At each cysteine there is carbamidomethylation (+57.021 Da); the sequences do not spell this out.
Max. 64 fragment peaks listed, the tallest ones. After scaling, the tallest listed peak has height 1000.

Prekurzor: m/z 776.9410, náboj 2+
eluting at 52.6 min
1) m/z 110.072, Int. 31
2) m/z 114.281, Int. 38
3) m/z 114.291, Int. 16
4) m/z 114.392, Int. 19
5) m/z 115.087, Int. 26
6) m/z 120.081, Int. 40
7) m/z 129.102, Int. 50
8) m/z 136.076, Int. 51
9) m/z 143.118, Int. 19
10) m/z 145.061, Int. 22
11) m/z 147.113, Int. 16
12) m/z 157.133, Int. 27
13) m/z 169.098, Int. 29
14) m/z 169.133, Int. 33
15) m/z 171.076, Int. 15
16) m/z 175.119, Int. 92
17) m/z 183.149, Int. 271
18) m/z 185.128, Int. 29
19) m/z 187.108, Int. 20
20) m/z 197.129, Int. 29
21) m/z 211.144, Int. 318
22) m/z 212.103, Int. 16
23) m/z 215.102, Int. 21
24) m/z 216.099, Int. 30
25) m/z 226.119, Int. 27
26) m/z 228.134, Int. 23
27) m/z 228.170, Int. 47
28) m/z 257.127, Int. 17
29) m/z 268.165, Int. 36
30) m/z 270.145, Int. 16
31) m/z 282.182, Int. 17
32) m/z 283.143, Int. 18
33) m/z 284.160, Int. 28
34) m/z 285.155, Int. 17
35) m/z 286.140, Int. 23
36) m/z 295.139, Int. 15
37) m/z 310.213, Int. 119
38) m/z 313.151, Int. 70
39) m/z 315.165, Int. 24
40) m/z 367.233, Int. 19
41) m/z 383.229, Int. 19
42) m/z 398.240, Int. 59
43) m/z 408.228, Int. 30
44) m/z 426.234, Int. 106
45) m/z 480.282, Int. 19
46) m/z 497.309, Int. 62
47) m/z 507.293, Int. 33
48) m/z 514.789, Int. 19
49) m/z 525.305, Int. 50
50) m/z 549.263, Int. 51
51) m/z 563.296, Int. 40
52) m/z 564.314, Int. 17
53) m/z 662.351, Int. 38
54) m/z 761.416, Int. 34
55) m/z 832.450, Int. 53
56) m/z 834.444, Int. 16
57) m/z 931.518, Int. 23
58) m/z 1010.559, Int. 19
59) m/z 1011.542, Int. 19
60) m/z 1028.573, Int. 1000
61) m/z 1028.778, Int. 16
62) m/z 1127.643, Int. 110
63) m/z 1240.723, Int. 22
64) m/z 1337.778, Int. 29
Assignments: y1 175.119, y5 549.263, y6 662.351, y7 761.416, y8 832.450, y9 931.518, y10 1028.573, y10 2+ 514.789, y11 1127.643, y12 1240.723, y13 1337.778, b2 145.061, b3 216.099, b4 313.151, b5 426.234, b6 525.305, y10-H2O 1010.559, y10-NH3 1011.542, b4-H2O 295.139, b5-H2O 408.228, b6-H2O 507.293, a4 285.155, a5 398.240, a6 497.309, internal-AP 169.098, internal-VP-CO 169.133, internal-PI-CO 183.149, internal-VP 197.129, internal-PI 211.144, internal-GAP 226.119, internal-PVA 268.165, internal-API 282.182, internal-PIV 310.213, internal-VPVA 367.233
Plausible peptides:
1. SGAPIVPVAVLGSTER: confident
Modifications: none
Chemical formula: C68H117N19O22
Precursor mass error: +3.5 ppm
Explained intensity: 79%
Bond coverage: 11 of 15
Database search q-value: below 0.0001
Protein's organism: Streptomyces peucetius
Neutral mass: 1551.867 Da

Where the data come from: Sample origin: Streptomyces peucetius subsp. caesius. The enzyme used for digestion was trypsin. Acquisition: HCD on Q Exactive HF.